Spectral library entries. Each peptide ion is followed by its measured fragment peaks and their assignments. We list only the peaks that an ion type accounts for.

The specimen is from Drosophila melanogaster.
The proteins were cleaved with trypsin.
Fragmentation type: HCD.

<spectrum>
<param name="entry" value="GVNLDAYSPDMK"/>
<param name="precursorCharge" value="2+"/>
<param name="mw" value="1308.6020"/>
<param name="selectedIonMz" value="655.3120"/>
<mz>129.103 130.087 136.076 147.113 157.098 271.141 278.154 343.163 356.230 384.226 490.235 577.268 740.330 811.368 926.396 1039.480 1153.524</mz>
<i>100.0 9.1 14.0 31.0 38.0 65.4 37.3 14.3 32.1 29.5 71.1 42.7 30.7 41.7 75.3 18.3 10.8</i>
<ion>"a2" "y1-NH3" "Imm-Y" "y1" "b2" "b3" "y2" "NLD internal" "a4" "b4" "y4" "y5" "y6" "y7" "y8" "y9" "y10"</ion>
</spectrum>
P(correct): 99%

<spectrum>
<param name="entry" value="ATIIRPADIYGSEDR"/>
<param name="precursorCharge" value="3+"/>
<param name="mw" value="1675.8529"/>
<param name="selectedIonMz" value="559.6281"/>
<mz>102.056 136.076 145.098 155.082 158.093 173.093 175.120 187.072 187.145 199.182 215.140 227.176 245.078 268.167 290.147 506.223 563.244 639.809 696.352 726.308 752.894 838.482 839.392 951.566 1122.512</mz>
<i>13.8 99.0 23.6 20.1 9.0 51.5 72.9 18.0 8.5 12.7 8.3 8.5 24.3 10.6 18.3 15.1 95.8 7.6 28.3 46.2 45.1 100.0 11.7 32.0 17.1</i>
<ion>"Imm-E" "Imm-Y" "a2" "b2-H2O" "y1-NH3" "b2" "y1" "AD internal" "TI-CO internal" "II-CO internal" "TI internal" "II internal" "ED internal" "b3-H2O" "y2" "y4" "y5" "y11(2+)" "y12(2+)" "y6" "y13(2+)" "b8" "y7" "b9" "y10"</ion>
</spectrum>
P(correct): 99%

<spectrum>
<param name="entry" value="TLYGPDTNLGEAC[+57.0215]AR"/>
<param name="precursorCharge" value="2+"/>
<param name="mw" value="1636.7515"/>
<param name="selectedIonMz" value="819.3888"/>
<mz>136.077 175.120 187.145 215.140 270.110 406.187 477.224 606.267 630.786 663.291 776.371 890.416 991.461 1106.484 1203.544 1260.569 1423.632</mz>
<i>55.9 20.3 76.8 49.8 11.1 18.7 20.6 12.2 15.9 100.0 28.5 33.2 38.6 17.3 45.4 78.1 23.8</i>
<ion>"Imm-Y" "y1" "a2" "b2" "GPD internal" "y3" "y4" "y5" "y12(2+)" "y6" "y7" "y8" "y9" "y10" "y11" "y12" "y13"</ion>
</spectrum>
P(correct): 99%

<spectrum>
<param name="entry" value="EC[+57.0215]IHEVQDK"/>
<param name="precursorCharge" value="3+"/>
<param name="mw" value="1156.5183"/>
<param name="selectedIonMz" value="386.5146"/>
<mz>101.072 102.056 110.072 129.103 130.087 147.113 262.141 272.071 372.187 373.171 378.189 380.194 390.201 434.731 489.268 522.215 600.304 618.312 651.258 755.371</mz>
<i>7.2 14.1 100.0 57.1 27.1 34.7 12.2 17.3 9.9 13.1 34.8 6.3 6.3 9.6 10.1 7.2 6.3 22.1 12.9 11.1</i>
<ion>"Imm-Q" "a1" "Imm-H" "y1-H2O" "y1-NH3" "y1" "y2" "b2-H2O" "y3-H2O" "y3-NH3" "y6(2+)" "IHE internal" "y3" "y7(2+)" "y4" "b4-H2O" "y5-H2O" "y5" "b5-H2O" "y6"</ion>
</spectrum>
P(correct): 99%